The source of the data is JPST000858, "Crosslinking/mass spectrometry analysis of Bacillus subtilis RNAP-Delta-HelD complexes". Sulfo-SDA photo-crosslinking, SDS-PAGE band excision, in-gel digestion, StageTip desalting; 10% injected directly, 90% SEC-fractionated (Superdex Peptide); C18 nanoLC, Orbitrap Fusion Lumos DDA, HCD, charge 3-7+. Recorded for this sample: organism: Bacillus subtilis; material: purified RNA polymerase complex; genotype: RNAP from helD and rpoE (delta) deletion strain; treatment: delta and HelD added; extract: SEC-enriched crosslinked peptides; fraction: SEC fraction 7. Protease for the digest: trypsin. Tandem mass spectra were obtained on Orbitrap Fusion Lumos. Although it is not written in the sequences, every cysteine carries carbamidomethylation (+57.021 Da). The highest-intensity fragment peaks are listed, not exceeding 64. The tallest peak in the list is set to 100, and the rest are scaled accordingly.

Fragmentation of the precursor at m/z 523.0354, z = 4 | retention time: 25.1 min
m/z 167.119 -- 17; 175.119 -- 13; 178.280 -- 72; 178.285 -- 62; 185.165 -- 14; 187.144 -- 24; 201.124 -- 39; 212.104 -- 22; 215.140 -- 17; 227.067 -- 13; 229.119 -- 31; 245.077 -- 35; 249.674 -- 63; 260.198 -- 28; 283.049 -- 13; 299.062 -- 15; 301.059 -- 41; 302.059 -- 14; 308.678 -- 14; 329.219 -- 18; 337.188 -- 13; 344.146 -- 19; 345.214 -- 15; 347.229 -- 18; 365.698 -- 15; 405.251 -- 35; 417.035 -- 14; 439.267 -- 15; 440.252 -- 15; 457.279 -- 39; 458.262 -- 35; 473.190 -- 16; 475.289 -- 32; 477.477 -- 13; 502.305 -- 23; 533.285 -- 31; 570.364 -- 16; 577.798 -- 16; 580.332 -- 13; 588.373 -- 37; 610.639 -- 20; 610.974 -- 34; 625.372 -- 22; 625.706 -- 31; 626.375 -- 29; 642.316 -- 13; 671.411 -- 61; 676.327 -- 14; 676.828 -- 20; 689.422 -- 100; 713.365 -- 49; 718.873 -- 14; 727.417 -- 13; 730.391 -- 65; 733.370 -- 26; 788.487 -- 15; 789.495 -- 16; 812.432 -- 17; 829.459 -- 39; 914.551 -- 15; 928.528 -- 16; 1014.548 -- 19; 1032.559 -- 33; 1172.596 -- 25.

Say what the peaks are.
260.198  y2
347.229  y3
475.289  y4
588.373  y5
689.422  y6
345.214  y6(2+)
788.487  y7
1032.559  y9
405.251  b3
502.305  b4
308.678  b5(2+)
337.188  b6(2+)
730.391  b7
365.698  b7(2+)
829.459  b8
928.528  b9
1172.596  b11
329.219  y3-H2O
457.279  y4-H2O
458.262  y4-NH3
570.364  y5-H2O
671.411  y6-H2O
1014.548  y9-H2O
713.365  b7-NH3
812.432  b8-NH3
577.798  b11-H2O(2+)
642.316  b12-H2O(2+)
187.144  TL-CO internal
201.124  VT internal
212.104  PN internal
215.140  TL internal
227.067  ED-H2O internal
229.119  VE internal
245.077  ED internal
344.146  VED internal
473.190  VEDE internal

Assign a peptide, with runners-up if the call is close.
KLYPNGGVVEDEVTLQSIK - near certain

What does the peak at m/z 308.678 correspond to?
The m/z 308.678 peak is b5(2+), meaning the first 5 residues (KLYPN), charge 2+.

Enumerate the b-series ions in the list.
b3, b4, b5, b6, b7, b8, b9 and b11.